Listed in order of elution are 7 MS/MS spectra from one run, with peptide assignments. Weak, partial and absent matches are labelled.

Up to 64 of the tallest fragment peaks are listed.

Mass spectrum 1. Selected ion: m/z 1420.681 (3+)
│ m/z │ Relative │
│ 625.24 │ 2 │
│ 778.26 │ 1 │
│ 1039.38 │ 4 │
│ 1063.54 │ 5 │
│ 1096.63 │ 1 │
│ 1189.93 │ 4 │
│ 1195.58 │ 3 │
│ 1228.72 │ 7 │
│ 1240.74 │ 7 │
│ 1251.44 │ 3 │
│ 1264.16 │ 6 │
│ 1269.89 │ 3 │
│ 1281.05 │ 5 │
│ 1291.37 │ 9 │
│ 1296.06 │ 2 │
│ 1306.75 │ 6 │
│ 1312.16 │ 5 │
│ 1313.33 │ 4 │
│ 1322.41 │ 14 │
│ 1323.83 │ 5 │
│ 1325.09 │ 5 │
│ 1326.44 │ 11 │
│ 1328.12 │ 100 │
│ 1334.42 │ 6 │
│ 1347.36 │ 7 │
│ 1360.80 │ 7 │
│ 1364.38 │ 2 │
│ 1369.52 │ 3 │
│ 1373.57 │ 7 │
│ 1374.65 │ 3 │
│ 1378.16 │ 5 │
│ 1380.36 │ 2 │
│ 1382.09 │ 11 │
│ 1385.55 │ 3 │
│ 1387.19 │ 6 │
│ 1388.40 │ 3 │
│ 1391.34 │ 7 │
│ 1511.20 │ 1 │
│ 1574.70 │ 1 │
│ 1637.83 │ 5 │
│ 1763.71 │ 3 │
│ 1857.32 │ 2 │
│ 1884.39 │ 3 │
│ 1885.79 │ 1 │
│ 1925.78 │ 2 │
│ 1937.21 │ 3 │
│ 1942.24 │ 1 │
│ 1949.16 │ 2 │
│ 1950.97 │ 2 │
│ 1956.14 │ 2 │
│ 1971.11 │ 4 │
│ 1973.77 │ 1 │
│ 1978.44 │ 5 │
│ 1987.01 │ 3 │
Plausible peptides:
1. HLSSGLEQLFLPVEETTLRSEMGGSMSADVSM[Oxidation]GSFAPFAK 25%
2. HLSSGLEQLFLPVEETTLRSEMGGSM[Oxidation]SADVSMGSFAPFAK 20%
3. HLSSGLEQLFLPVEETTLRSEM[Oxidation]GGSMSADVSMGSFAPFAK 15%
Annotation (first sequence): 1189.93 y23^2, 1291.37 y25^2, 1306.75 b24^2, 1322.41 b12, 1326.44 y13-NH3

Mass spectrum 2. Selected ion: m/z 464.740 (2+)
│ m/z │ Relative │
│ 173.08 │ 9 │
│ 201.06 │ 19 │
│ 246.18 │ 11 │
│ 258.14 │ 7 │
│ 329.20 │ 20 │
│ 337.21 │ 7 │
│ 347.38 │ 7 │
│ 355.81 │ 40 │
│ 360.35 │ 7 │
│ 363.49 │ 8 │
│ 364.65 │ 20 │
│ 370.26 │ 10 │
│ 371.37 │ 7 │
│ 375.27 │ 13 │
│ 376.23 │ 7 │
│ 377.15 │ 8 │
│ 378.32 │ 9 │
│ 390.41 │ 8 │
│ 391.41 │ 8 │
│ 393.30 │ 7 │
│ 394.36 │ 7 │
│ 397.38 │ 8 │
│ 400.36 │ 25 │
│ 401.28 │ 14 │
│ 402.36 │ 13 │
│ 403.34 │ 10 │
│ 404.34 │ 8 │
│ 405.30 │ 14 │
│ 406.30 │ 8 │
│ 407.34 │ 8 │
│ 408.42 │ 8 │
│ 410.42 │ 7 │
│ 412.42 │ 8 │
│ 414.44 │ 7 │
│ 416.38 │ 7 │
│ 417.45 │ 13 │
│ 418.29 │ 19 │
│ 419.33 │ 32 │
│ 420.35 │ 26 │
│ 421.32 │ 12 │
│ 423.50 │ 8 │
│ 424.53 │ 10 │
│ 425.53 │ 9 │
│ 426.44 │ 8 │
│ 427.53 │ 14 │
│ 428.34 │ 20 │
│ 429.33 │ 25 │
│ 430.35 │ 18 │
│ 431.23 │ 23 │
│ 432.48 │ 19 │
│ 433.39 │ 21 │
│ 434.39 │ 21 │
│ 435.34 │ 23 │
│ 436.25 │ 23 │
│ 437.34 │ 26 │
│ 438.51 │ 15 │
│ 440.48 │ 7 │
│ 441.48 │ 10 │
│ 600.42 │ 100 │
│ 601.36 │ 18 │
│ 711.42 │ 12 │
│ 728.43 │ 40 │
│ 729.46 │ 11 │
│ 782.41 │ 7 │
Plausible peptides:
1. AEQPQEVK 95%
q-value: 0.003
Residues the ladder does not order: P4-Q5
Annotation: 173.08 a2, 201.06 b2, 246.18 y2, 329.20 b3, 355.81 y6-H2O^2, 375.27 y3, 408.42 b4-H2O, 429.33 y7^2, 600.42 y5, 601.36 y5 M+1, 711.42 y6-NH3, 728.43 y6, 729.46 y6 M+1, 782.41 b7

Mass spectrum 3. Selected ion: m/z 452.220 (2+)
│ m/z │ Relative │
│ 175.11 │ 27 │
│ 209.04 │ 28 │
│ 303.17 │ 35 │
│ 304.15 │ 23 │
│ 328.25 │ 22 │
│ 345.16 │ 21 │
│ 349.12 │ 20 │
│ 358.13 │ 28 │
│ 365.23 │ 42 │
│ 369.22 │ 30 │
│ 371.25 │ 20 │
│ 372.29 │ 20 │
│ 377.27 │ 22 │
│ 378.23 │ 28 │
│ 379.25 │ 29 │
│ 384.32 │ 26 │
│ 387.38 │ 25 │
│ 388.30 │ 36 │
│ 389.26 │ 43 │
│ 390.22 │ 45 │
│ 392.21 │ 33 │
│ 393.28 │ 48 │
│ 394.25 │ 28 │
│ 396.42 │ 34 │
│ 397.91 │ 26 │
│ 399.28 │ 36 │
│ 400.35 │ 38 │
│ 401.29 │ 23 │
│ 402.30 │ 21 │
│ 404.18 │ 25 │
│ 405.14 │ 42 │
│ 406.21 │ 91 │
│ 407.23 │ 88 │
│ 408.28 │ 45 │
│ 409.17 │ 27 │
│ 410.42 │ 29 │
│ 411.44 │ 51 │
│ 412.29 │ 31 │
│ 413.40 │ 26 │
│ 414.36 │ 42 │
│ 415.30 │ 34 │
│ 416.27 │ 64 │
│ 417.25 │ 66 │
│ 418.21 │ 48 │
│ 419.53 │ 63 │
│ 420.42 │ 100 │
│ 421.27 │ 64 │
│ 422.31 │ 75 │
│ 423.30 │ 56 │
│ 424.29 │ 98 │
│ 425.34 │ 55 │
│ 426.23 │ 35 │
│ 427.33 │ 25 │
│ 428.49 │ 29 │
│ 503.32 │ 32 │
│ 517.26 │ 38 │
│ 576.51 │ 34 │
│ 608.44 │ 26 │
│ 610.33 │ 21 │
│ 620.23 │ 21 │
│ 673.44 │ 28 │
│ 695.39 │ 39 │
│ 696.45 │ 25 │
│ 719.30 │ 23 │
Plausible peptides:
1. HAGASDAFK 45%
Annotation: 209.04 b2, 365.23 y3, 424.29 b5, 610.33 b7, 695.39 y7

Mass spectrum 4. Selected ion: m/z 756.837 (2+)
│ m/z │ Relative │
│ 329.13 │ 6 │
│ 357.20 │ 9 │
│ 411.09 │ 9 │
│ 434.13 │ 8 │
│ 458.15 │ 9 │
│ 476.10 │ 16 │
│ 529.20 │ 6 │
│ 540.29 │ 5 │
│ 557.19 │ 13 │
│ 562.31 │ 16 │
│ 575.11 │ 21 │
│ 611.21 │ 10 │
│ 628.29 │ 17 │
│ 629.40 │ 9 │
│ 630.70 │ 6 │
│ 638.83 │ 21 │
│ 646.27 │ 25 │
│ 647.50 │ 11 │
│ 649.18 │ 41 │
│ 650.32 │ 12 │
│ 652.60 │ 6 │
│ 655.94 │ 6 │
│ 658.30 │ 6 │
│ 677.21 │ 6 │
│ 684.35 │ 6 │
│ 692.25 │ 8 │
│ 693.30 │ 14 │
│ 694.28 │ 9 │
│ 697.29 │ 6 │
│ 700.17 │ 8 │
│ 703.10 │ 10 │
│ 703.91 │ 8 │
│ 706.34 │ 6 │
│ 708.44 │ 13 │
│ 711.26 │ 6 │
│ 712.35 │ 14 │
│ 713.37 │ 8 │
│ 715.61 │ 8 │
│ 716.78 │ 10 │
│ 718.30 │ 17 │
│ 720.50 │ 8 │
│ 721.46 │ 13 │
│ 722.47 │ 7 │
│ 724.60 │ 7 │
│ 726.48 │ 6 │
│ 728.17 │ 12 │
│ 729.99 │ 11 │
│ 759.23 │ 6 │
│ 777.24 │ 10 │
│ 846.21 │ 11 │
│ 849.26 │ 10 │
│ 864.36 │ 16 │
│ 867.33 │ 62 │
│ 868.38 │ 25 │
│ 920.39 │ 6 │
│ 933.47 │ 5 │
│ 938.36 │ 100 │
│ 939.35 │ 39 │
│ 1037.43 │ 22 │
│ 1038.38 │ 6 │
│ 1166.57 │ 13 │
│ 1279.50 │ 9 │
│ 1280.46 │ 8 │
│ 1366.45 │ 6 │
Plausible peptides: unidentified

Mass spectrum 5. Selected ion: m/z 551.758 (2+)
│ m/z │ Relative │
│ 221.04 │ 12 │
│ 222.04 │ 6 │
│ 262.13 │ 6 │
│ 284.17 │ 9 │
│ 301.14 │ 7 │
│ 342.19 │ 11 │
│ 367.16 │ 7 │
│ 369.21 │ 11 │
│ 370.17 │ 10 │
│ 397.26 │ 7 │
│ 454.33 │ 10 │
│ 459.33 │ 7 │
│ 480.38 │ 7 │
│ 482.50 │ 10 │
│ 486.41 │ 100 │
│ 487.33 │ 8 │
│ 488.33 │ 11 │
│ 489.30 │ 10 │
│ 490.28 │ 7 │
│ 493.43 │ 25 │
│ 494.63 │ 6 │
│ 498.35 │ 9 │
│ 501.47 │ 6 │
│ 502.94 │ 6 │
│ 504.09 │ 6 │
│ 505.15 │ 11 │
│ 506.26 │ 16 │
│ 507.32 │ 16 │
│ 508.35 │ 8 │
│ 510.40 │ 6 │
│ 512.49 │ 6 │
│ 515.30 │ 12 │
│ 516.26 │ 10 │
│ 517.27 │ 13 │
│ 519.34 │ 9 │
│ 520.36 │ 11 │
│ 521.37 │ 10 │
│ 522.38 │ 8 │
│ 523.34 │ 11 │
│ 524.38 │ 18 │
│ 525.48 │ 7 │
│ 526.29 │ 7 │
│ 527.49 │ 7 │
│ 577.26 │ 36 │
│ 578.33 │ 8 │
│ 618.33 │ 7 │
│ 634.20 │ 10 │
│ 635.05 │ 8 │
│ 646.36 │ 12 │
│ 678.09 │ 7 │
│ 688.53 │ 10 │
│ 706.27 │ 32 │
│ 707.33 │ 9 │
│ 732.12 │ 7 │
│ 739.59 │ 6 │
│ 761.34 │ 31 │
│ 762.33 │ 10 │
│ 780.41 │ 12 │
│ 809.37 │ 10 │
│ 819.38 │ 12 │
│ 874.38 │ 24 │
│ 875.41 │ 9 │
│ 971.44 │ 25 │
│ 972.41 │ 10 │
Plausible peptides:
1. MPLDESEGPK 95%
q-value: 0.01
Residues the ladder does not order: S6-E7, G8-K10
Annotation: 284.17 y3-NH3, 301.14 y3, 342.19 b3, 486.41 y9^2, 517.27 y5, 646.36 y6, 761.34 y7, 762.33 y7 M+1, 874.38 y8, 875.41 y8 M+1, 971.44 y9, 972.41 y9 M+1

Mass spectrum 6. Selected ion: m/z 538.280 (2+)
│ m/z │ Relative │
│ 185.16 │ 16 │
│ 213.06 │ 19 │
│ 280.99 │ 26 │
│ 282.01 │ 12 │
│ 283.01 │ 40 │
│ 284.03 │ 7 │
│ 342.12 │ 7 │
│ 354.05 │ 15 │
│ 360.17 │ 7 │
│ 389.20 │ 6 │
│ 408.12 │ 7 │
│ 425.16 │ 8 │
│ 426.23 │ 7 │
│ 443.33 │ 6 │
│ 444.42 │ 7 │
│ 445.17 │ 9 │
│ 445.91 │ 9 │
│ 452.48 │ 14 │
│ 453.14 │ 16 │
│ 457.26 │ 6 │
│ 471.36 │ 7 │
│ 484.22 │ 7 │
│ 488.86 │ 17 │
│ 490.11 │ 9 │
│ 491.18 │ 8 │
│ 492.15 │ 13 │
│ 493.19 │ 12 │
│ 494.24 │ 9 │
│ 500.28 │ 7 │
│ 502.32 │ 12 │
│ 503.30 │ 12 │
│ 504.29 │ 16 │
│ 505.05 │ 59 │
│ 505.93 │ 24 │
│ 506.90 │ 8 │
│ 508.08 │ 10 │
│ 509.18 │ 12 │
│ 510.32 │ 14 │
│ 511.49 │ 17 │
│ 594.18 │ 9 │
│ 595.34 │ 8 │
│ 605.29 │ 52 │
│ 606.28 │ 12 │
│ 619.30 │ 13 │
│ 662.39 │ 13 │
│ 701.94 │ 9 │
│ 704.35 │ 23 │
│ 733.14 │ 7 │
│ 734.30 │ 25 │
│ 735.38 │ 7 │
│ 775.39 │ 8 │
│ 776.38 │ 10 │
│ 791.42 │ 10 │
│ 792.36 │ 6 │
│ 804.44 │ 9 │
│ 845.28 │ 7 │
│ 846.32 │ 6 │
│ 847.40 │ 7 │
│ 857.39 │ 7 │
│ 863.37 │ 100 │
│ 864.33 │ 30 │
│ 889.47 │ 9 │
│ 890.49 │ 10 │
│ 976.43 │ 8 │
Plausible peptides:
1. VLEDETLEK 95%
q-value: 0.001
Residues the ladder does not order: L7-K9
Annotation: 185.16 a2, 213.06 b2, 342.12 b3, 389.20 y3, 457.26 b4, 488.86 y8^2, 490.11 y4, 619.30 y5, 734.30 y6, 735.38 y6 M+1, 845.28 y7-H2O, 863.37 y7, 864.33 y7 M+1, 976.43 y8

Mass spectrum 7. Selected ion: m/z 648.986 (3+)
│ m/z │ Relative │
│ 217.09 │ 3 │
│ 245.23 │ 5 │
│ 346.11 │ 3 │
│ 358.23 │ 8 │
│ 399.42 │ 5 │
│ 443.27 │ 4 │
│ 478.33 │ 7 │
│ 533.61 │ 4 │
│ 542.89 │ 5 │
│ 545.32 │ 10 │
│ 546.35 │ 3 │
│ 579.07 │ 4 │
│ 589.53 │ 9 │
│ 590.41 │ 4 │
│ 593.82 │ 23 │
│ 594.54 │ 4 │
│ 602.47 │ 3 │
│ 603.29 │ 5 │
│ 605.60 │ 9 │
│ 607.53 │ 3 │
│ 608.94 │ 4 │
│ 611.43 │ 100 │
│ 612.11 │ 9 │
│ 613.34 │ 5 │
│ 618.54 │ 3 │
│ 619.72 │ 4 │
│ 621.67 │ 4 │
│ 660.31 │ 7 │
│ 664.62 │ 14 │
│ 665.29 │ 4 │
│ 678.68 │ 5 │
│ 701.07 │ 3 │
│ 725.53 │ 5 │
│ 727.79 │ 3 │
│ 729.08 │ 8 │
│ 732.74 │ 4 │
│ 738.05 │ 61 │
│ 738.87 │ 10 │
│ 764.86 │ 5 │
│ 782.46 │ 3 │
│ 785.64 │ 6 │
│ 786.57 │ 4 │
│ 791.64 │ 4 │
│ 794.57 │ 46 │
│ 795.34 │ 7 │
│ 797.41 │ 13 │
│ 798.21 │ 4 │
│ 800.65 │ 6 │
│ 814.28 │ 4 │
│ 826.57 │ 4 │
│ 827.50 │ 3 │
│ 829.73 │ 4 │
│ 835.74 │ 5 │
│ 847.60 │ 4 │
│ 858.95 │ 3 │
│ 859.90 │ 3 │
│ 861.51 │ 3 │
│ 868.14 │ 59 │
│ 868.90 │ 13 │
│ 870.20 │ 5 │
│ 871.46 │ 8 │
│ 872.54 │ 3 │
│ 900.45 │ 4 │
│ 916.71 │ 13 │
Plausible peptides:
1. LPFLFNEEGTHDGAAAQK 85%
2. LPFLFNEESAHDGAAAQK 5%
Residues the ladder does not order: N6-E7, G9-T10, G13-A15, A16-K18
Annotation (first sequence): 346.11 y3, 358.23 b3, 478.33 y10^2, 542.89 y11^2, 545.32 y6, 546.35 y6 M+1, 611.43 y17^3, 660.31 y7, 664.62 y13^2, 738.05 y14^2, 794.57 y15^2, 797.41 y8, 798.21 y8 M+1, 861.51 b7, 868.14 y16^2, 916.71 y17^2

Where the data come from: The sample was sourced from Trypanosoma cruzi Dm28c. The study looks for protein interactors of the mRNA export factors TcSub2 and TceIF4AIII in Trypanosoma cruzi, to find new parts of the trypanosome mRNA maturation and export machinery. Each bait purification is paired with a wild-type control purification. Conditions of this sample: strain: Dm28c; genotype: wild type. The digest was prepared with trypsin. Acquired on LTQ Orbitrap XL ETD. MS2 resolution: low (0.5 m/z tolerance).